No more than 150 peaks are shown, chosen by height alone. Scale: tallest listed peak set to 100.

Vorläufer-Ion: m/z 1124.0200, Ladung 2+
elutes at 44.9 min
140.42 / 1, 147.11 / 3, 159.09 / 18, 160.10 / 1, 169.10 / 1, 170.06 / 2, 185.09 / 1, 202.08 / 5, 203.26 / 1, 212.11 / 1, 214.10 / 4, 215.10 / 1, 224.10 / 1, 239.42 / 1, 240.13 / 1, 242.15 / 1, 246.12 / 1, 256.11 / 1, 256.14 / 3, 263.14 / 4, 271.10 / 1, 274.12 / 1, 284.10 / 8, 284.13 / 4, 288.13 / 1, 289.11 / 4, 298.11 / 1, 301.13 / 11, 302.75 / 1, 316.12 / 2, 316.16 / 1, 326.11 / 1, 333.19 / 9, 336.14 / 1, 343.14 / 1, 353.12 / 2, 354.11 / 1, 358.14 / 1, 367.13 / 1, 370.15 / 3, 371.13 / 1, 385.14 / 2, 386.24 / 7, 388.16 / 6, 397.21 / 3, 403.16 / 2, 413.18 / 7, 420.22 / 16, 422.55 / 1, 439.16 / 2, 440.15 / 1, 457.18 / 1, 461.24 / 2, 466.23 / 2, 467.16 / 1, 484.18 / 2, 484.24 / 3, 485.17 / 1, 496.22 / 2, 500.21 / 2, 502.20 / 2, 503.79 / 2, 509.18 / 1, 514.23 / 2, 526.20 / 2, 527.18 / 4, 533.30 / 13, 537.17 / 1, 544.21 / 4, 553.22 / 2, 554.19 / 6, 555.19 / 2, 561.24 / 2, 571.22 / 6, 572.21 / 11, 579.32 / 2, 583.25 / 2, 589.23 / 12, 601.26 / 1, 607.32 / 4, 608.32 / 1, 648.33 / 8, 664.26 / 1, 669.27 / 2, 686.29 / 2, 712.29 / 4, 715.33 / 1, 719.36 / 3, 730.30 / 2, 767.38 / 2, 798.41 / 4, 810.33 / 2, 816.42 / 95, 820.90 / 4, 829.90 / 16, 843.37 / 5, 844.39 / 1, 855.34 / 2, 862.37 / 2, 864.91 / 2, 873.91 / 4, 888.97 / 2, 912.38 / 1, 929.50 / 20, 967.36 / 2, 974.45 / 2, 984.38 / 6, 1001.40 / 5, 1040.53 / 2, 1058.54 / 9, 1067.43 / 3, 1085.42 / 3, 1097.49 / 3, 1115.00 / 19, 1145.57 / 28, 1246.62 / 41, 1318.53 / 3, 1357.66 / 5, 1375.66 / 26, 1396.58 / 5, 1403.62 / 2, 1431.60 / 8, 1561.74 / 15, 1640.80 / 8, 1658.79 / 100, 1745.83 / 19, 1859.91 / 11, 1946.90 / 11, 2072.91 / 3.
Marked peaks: 1658.79 y14; 816.42 y7; 1246.62 y11; 1145.57 y10; 1375.66 y12; 929.50 y8; 1745.83 y15; 1115.00 precursor-H2O++; 159.09 a1; 420.22 y3; 829.90 y14++; 1561.74 y13; 533.30 y4; 589.23 b5; 572.21 b5-NH3; 301.13 b2; 1946.90 y17; 1058.54 y9; 333.19 y2; 1431.60 b12; 284.10 b2-NH3; 648.33 y5; 413.18 internal-PWE; 388.16 b3; 984.38 b8-NH3; 571.22 b5-H2O; 202.08 internal-NS; 1001.40 b8; 1357.66 y12-H2O; 289.11 internal-SNS; 820.90 y14-H2O++; 798.41 y7-H2O; 719.36 y6; 1318.53 b11; 370.15 b3-H2O; 397.21 internal-LPAD; 1085.42 b9-NH3; 147.11 y1; 484.24 internal-PADLS; 855.34 b7-NH3; 502.20 b4; 514.23 internal-PWET; 316.12 internal-WE; 561.24 a5; 403.16 internal-NSNS; 500.21 internal-SPWE; 1040.53 y9-H2O; 686.29 b6; 1403.62 a12; 371.13 b3-NH3; 274.12 internal-SW; 485.17 b4-NH3; 601.26 internal-PWETS; 256.11 internal-SW-H2O; 288.13 internal-WE-CO; 271.10 internal-SNS-H2O; 298.11 internal-WE-H2O; 316.16 y2-NH3; 169.10 internal-PA; 185.09 internal-SP; 246.12 internal-SW-CO
Match: WNSNSPWETSELPADLSWK, 99%
Modified residues: none | Elemental formula: C102H143N25O33 | Calculated mass: 2246.0280 Da | Precursor mass error: -1.1 ppm | Matched intensity: 80% | Backbone bonds with an ion: 17 of 18 | Measured neutral mass: 2246.025 Da | Residues the ladder does not order: W1-N2

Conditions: The specimen is from Arabidopsis thaliana. Recorded for this sample: strain: PSB-D cell culture; material: cell suspension culture cells. Digestion was done with trypsin. Instrument used: Q Exactive.